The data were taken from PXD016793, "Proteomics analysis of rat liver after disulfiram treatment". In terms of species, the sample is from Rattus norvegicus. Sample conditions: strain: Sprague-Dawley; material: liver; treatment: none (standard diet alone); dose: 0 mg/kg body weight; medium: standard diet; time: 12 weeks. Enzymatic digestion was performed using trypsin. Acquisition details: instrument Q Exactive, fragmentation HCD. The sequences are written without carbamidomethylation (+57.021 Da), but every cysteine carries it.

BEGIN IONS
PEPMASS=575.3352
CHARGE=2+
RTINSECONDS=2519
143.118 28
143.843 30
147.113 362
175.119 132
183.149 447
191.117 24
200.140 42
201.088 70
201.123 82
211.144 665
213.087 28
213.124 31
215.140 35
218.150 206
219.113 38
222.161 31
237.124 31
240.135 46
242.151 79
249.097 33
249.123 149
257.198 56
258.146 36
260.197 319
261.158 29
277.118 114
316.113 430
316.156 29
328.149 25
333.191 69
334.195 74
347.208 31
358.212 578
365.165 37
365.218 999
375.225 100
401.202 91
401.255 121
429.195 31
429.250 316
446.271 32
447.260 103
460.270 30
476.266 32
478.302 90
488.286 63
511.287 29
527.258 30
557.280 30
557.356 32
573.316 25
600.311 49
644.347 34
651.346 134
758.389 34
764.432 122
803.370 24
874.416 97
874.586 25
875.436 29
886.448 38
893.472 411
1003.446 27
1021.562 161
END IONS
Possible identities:
* KKEIYELAR [good, 90%]
Mods: none
Elemental formula: C52H88N14O15
Error: +0.4 ppm
Bonds covered: 6 of 8
Protein: Kynurenine/alpha-aminoadipate aminotransferase, mitochondrial (Aadat, Q64602)
Precursor neutral mass: 1148.656 Da
Residues whose order the peaks leave open: E6-A8
Fragment annotation: y7 (893.472) | y8 (1021.562) | y5 (651.346) | y1 (175.119) | y6 (764.432) | y4 (488.286) | b2 (257.198) | y8(2+) (511.287)